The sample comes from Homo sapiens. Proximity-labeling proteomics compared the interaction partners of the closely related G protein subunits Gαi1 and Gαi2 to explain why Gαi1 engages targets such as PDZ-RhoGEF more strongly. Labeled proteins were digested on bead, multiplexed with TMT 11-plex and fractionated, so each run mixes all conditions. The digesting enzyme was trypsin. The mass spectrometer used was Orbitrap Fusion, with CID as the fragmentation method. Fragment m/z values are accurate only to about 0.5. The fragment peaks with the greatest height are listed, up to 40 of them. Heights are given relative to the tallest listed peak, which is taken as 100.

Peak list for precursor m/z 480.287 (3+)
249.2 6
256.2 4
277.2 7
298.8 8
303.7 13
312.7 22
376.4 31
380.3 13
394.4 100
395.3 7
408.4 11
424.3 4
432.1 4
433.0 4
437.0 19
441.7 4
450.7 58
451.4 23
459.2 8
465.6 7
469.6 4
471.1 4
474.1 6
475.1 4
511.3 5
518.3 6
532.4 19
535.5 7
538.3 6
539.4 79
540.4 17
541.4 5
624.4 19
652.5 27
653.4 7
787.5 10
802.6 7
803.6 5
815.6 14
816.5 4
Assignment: (+229.16)-GHSLYLYK(+229.16)
Chance of being right: 99%
Protein: Rho GTPase-activating protein 21 (ARHGAP21, Q5T5U3) | Neutral mass: 1437.839 Da | Residues whose order the peaks leave open: G1-H2
What each peak is:
256.2	b3 2+
303.7	b4-H2O 2+
312.7	b4 2+
376.4	y1
394.4	b5 2+
408.4	y4 2+
424.3	b2
450.7	b6 2+
511.3	b3
532.4	b7 2+
539.4	y2
540.4	y2 isotope
624.4	b4
652.5	y3
653.4	y3 isotope
787.5	b5
815.6	y4
816.5	y4 isotope